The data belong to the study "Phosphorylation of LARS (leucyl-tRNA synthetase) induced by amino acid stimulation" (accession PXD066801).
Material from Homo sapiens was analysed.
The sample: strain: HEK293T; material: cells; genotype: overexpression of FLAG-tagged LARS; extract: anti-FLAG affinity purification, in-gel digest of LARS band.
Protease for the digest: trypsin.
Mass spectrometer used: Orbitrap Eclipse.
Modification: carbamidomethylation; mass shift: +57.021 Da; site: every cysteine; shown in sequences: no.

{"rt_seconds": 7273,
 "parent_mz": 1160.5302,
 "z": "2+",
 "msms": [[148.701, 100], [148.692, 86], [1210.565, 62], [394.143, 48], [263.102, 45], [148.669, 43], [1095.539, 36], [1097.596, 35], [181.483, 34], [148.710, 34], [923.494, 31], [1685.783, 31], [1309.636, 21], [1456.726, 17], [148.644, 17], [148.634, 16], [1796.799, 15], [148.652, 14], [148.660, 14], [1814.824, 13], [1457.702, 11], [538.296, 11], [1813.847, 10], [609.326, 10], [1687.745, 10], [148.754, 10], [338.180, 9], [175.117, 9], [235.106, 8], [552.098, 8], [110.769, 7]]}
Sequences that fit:
* DFMIQGGDFVN[+0.9840]GDGTGVASIYR	almost certain, 99%
Formula: C101H150N26O35S
Theoretical neutral mass: 2319.0478 Da
Explained intensity: 45%
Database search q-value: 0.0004
Protein match: Peptidyl-prolyl cis-trans isomerase H (PPIH, O43447)
Peak labels: y1+ 175.117; a2+ 235.106; b2+ 263.102; y2+ 338.180; b3+ 394.143; y4+ 538.296; y5+ 609.326; y9+ 923.494; y11+ 1095.539; y12+ 1210.565; y13+ 1309.636; y14+ 1456.726; y17+ 1685.783; y18-NH3+ 1796.799; y18+ 1813.847